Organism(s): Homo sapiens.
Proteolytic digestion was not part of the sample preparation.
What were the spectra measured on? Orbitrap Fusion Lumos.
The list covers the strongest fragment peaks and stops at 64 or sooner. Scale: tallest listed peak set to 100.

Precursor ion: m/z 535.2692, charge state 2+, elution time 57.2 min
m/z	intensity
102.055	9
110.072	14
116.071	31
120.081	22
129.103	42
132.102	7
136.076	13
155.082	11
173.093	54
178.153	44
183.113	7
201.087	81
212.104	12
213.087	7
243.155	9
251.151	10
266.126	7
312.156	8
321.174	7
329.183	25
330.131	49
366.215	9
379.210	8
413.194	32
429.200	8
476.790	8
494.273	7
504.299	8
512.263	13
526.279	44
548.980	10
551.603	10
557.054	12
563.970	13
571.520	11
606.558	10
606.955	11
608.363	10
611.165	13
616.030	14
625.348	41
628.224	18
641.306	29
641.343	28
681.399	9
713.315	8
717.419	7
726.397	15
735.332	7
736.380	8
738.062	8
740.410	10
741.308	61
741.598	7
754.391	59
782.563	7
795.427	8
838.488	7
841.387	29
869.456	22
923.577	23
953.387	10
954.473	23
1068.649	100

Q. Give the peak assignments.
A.
- b2, 201.09
- a2, 173.09
- b3, 330.13
- FQHI internal, 526.28
- FQH internal, 413.19
- y1, 116.07
- b7, 841.39
- y5, 641.34
- b8, 954.47
- y7, 869.46
- immonium F, 120.08
- immonium H, 110.07
- VFQH internal, 512.26
- y6, 740.41
- y3, 366.22
- immonium E, 102.06
- b4, 429.20
- QHI internal, 379.21
- y4, 494.27
- y5^2+, 321.17

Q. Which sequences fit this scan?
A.
#1 AEEVFQHIP: 0.99

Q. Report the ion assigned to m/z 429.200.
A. m/z 429.200 is labelled b4, which refers to the first 4 residues (AEEV), charge 1+.

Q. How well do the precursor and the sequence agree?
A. Theoretical m/z = 535.2693, thus error = -0.2 ppm.

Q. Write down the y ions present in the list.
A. y1, y3, y4, y5, y6 and y7.

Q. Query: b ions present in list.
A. b2, b3, b4, b7 and b8.